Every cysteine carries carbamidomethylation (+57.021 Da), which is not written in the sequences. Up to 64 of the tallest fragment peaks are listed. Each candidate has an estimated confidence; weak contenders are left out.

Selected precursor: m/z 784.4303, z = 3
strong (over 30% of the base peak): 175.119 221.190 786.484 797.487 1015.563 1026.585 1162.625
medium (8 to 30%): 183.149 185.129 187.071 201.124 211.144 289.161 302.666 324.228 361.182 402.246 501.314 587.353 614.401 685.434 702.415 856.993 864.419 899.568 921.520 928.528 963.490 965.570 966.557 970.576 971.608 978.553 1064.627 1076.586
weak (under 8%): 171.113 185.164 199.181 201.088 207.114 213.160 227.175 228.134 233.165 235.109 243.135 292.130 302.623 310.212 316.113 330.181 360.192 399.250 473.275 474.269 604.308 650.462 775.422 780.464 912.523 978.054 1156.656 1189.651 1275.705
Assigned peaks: 175.119 = y1 +R | 361.182 = y3 +GE | 474.269 = y4 +I | 587.353 = y5 +L | 797.487 = y7 +PL | 399.250 = y7^2 | 928.528 = y8 +M | 1015.563 = y9 +S | 1162.625 = y10 +F | 1275.705 = y11 +I | 235.109 = b2 +FS | 292.130 = b3 +G | 604.308 = b6 +LQA | 864.419 = b8 +PY | 963.490 = b9 +V | 1076.586 = b10 +L | 1189.651 = b11 +I | 780.464 = y7-17 | 207.114 = a2 | 324.228 = internal-PLL | 360.192 = internal-PYV | 473.275 = internal-PYVL
Peptide call: FSGLQAPYVLIFSMPLLIGER (confident, 99%)
PTMs: none
Formula: C112H175N25O28S
Monoisotopic mass: 2350.2759 Da
Mass error: -2.9 ppm
Measured neutral mass: 2350.269 Da
Apparently also in the isolation window: KPLVIVAEDVEGEALTALVLNR (3+, m/z 783.79): 289.161 = y2 | 402.246 = y3 | 501.314 = y4 | 614.401 = y5 | 650.462 = b6 | 685.434 = y6 | 786.484 = y7 | 899.568 = y8 | 965.570 = b9

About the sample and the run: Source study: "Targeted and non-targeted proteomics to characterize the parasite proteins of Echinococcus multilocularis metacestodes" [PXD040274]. Sample: Echinococcus multilocularis. Recorded for this sample: material: metacestode vesicle tissue; method: nanoLC C18, Q Exactive, data-dependent label-free. Cleaved with trypsin. Dissociation method: HCD.